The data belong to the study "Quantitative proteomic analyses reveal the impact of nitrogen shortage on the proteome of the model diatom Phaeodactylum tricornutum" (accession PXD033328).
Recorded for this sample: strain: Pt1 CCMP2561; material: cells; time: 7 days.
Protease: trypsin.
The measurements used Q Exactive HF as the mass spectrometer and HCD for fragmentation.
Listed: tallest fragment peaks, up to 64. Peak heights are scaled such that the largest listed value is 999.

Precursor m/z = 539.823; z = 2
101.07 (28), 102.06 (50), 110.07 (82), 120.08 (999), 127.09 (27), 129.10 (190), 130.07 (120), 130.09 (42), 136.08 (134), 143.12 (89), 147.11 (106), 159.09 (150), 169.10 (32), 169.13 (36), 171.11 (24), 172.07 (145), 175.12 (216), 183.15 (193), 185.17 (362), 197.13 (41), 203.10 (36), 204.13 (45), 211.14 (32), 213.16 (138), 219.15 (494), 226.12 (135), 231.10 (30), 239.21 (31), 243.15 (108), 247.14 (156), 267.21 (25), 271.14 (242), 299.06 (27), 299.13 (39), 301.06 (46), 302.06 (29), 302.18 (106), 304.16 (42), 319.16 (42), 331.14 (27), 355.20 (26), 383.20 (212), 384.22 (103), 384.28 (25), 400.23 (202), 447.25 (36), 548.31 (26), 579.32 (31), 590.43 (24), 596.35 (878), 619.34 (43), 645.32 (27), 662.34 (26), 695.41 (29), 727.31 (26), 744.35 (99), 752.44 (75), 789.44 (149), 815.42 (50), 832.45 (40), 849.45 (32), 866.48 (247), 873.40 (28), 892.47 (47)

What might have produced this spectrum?
LVNGVPVPQR
Probability: 0.99
Other candidates: none in contention

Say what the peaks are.
101.07 = Q immonium, 175.12 = y1+, 185.17 = a2+, 213.16 = b2+, 271.14 = int(VNG), 383.20 = y3-NH3+, 384.22 = b4+, 400.23 = y3+, 579.32 = y5-NH3+, 596.35 = y5+, 695.41 = y6+, 752.44 = y7+, 849.45 = y8-NH3+, 866.48 = y8+

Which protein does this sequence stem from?
S-adenosylmethionine synthase (PHATRDRAFT_bd913, B7S466), residues 177 to 186.

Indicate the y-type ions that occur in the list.
y1, y3, y5, y6, y7 and y8.

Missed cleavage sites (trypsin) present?
None.

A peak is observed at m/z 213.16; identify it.
What appears at m/z 213.16 is b2+, namely the first 2 residues (LV), charge 1+.